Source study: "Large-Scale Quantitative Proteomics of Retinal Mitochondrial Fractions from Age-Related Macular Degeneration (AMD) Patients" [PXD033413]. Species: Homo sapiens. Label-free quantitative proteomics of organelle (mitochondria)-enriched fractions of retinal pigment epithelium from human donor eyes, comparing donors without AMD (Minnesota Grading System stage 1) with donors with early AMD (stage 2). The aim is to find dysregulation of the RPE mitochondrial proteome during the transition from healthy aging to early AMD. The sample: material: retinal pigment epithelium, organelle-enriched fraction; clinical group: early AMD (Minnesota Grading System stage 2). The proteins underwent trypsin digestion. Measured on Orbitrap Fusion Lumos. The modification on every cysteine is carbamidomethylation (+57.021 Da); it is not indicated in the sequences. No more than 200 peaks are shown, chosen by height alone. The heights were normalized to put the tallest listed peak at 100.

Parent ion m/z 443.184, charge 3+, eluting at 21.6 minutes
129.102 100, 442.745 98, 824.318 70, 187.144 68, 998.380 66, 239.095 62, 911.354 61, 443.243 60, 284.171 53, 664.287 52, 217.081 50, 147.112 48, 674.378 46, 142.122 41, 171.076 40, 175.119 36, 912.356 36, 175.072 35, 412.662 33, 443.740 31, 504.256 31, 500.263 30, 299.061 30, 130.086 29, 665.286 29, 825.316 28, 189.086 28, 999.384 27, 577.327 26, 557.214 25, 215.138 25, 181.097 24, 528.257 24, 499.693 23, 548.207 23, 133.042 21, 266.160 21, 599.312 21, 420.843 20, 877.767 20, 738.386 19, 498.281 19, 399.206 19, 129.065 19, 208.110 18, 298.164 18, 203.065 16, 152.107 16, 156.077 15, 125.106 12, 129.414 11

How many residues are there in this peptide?
It contains 11 residues.

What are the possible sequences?
  LTDSSCCGYHK | 0.99

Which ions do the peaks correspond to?
129.102 [y1-H2O+], 130.086 [y1-NH3+], 133.042 [imm(C(cam))], 147.112 [y1+], 175.072 [internal SS], 187.144 [a2+], 189.086 [internal TD-CO], 203.065 [internal DS], 215.138 [b2+], 217.081 [internal TD], 266.160 [y2-H2O+], 284.171 [y2+], 412.662 [y6++], 499.693 [y8++], 504.256 [y4+], 548.207 [y9-H2O++], 664.287 [y5+], 665.286 [y5+ isotope], 824.318 [y6+], 825.316 [y6+ isotope], 911.354 [y7+], 912.356 [y7+ isotope], 998.380 [y8+], 999.384 [y8+ isotope]